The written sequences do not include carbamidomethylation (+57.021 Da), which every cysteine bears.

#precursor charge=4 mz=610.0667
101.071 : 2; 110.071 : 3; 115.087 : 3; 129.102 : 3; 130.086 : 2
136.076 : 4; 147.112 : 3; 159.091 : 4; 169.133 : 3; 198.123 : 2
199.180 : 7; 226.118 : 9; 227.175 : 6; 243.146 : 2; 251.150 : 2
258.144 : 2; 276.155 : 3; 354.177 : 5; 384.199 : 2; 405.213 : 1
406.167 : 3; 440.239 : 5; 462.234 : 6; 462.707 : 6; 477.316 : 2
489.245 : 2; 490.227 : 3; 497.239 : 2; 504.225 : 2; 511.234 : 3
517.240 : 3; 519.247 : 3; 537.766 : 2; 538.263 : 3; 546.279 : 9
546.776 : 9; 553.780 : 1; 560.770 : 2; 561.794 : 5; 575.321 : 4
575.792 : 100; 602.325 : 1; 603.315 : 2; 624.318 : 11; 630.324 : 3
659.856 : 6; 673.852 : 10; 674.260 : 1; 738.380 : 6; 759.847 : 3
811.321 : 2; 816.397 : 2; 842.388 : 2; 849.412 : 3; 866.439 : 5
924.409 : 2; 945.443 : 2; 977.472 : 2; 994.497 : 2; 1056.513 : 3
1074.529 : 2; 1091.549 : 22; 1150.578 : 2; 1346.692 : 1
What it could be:
1) LLLHCEGRGNPVPQQYLWEK (prob. 99%)
Calculated monoisotopic mass: 2436.2372 Da | Precursor mass error: +0.2 ppm | Bonds covered: 12 of 19 | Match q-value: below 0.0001 | Source protein: Cell adhesion molecule 3 (CADM3, Q8N126) | Organism: Homo sapiens | Order not fixed by the main ion series: L3-H4, C5-N10
Annotation:
m/z 101.071: Imm-Q
m/z 110.071: Imm-H
m/z 129.102: y_1-H2O+
m/z 130.086: y_1-NH3+
m/z 136.076: Imm-Y
m/z 147.112: y_1+
m/z 159.091: Imm-W
m/z 198.123: internal PQ-CO
m/z 199.180: a_2+
m/z 226.118: internal PQ
m/z 227.175: b_2+
m/z 251.150: internal LH
m/z 258.144: y_2-H2O+
m/z 276.155: y_2+
m/z 354.177: internal PQQ
m/z 384.199: b_10+++
m/z 405.213: internal QYL
m/z 462.234: y_3+
m/z 477.316: b_4+
m/z 517.240: internal PQQY
m/z 537.766: y_8-NH3++
m/z 538.263: y_8-NH3++ isotope
m/z 546.279: y_8++
m/z 546.776: y_8++ isotope
m/z 575.321: y_4+
m/z 575.792: b_10++
m/z 624.318: b_11++
m/z 630.324: internal PQQYL
m/z 673.852: b_12++
m/z 738.380: y_5+
m/z 816.397: internal PQQYLW
m/z 849.412: y_6-NH3+
m/z 866.439: y_6+
m/z 977.472: y_7-NH3+
m/z 994.497: y_7+
m/z 1074.529: y_8-NH3+
m/z 1091.549: y_8+
m/z 1150.578: b_10+
m/z 1346.692: b_12+

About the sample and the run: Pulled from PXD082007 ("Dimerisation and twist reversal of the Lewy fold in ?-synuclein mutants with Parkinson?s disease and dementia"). Derived from Homo sapiens. Sample conditions: material: brain; extract: sarkosyl-insoluble fraction; clinical group: Parkinson's disease; method: label-free LC-MS/MS, Q Exactive Plus. Cleavage enzyme: trypsin. Fragmentation was done with HCD.